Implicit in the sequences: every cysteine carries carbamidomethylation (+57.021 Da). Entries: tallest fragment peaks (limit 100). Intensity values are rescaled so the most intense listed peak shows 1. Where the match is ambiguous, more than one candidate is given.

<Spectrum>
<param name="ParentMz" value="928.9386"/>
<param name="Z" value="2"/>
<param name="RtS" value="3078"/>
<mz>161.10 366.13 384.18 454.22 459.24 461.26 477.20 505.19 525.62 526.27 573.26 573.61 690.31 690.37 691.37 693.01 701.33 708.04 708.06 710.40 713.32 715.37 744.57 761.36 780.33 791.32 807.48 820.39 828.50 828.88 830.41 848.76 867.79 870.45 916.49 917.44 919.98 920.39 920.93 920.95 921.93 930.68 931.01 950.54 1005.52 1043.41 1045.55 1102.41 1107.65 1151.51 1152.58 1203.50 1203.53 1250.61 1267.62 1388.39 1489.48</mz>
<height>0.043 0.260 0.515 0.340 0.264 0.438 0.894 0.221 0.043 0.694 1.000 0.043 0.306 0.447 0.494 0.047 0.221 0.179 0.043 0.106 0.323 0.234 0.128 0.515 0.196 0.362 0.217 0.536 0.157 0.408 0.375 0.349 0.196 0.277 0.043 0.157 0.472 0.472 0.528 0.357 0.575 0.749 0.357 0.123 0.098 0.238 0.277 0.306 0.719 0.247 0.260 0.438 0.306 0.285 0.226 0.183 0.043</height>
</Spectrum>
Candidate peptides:
  SLM[Oxidation]EIDFDSITQSQVK: 90%
PTMs: oxidation on M3 | Elemental formula: C79H129N19O30S | Mass error: -13.3 ppm | Share of listed intensity explained: 20% | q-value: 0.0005
Interpreted peaks: 477.20 b4+ | 820.39 y14-NH3++ | 690.37 y6+ | 461.26 y4+ | 828.88 y14++ | 1250.61 y11-NH3+ | 1152.58 y10+ | 1267.62 y11+ | 1005.52 y9+

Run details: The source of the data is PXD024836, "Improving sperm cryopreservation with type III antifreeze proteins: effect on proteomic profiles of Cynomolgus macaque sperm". Conditions of this sample: organism: Macaca fascicularis; material: sperm. Protein digestion was performed with trypsin. Mass spectrometer: timsTOF Pro.